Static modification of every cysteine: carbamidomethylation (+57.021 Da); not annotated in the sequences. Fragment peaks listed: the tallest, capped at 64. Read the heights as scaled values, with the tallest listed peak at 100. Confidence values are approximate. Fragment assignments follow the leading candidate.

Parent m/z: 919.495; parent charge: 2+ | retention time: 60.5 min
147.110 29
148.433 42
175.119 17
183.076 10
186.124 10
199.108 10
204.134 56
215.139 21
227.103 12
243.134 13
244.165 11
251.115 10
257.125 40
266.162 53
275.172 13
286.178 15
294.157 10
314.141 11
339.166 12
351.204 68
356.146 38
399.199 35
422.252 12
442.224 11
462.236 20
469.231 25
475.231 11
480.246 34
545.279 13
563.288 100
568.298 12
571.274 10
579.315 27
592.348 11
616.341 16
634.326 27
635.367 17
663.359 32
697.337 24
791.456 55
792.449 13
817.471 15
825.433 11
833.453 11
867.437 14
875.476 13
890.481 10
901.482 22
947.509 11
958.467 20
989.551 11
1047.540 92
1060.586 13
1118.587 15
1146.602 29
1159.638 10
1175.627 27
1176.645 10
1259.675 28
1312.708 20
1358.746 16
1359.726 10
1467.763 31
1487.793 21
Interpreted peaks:
  204.13 y2 +GK
  351.20 y3 +F
  480.25 y4 +E
  579.32 y5 +V
  1047.54 y9
  1175.63 y10 +K
  257.13 b3 +AQG
  663.36 b7
  791.46 b8 +K
  1146.60 b11 +PEE
  1259.68 b12 +I
  1358.75 b13 +V
  1487.79 b14 +E
  186.12 y2-H2O
  462.24 y4-H2O
  183.08 b2-NH3
  635.37 a7
  199.11 internal-PE-CO
  215.14 internal-EI-CO
  227.10 internal-PE
  243.13 internal-EI
  266.16 internal-HK
  294.16 internal-GVH
  356.15 internal-PEE
  422.25 internal-GVHK
  469.23 internal-PEEI
  568.30 internal-PEEIV
  697.34 internal-PEEIVE
Plausible peptides:
#1 AQGIGVHKPEEIVEFGK [0.99]
Modifications: none
Chemical formula: C83H132N22O25
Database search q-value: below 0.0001

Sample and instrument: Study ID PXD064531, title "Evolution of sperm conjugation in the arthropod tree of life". The sample: organism: Cuerna striata; material: spermatostyles (pooled from several males); extract: SDS-PAGE gel slice, in-gel tryptic digest; fraction: gel slice 3. Proteolytic enzyme: trypsin. Data were collected on Orbitrap Fusion Lumos.